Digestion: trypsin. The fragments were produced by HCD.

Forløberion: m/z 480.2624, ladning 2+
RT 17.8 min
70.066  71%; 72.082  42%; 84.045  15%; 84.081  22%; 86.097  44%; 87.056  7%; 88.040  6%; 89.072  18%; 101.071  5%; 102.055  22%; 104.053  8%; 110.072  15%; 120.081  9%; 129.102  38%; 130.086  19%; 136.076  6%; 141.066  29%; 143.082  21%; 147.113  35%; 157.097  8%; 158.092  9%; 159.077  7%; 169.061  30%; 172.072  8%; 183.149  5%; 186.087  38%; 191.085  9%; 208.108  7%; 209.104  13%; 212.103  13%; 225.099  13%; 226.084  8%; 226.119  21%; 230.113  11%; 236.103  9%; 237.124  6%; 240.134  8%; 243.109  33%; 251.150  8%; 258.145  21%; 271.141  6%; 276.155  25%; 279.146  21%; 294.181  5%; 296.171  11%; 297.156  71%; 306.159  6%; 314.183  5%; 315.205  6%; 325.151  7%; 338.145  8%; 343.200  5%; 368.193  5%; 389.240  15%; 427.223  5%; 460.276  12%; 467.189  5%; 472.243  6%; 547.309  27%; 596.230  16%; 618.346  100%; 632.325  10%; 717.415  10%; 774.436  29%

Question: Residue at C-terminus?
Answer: Lysine, K.

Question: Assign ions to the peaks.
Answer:
| m/z | ion |
|---|---|
| 147.113 | y(1) +K |
| 276.155 | y(2) +E |
| 389.240 | y(3) +L |
| 460.276 | y(4) +A |
| 547.309 | y(5) +S |
| 618.346 | y(6) +A |
| 717.415 | y(7) +V |
| 774.436 | y(8) +G |
| 186.087 | b(2) +AN |
| 243.109 | b(3) +G |
| 129.102 | y(1)-H2O |
| 130.086 | y(1)-NH3 |
| 258.145 | y(2)-H2O |
| 169.061 | b(2)-NH3 |
| 225.099 | b(3)-H2O |
| 226.084 | b(3)-NH3 |
| 325.151 | b(4)-NH3 |
| 158.092 | a(2) |
| 141.066 | internal-AS-H2O |
| 157.097 | internal-GV |
| 159.077 | internal-AS |
| 172.072 | internal-NG |
| 212.103 | internal-ASA-H2O |
| 230.113 | internal-ASA |
| 271.141 | internal-NGV |
| 343.200 | internal-ASAL |
| 72.082 | immonium V |
| 84.045 | immonium E-H2O |
| 84.081 | immonium K-NH3 |
| 86.097 | immonium L/I |
| 87.056 | immonium N |
| 102.055 | immonium E |

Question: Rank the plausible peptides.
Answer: ANGVASALEK
Match probability: 99%
Also possible: none

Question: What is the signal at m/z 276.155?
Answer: m/z: 276.155 | Ion: y(2) | Description: the last 2 residues (EK), charge 1+

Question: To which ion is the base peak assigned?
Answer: The identity of the m/z 618.346 peak is y(6): the last 6 residues (ASALEK), charge 1+.

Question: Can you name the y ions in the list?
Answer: y1, y2, y3, y4, y5, y6, y7 and y8.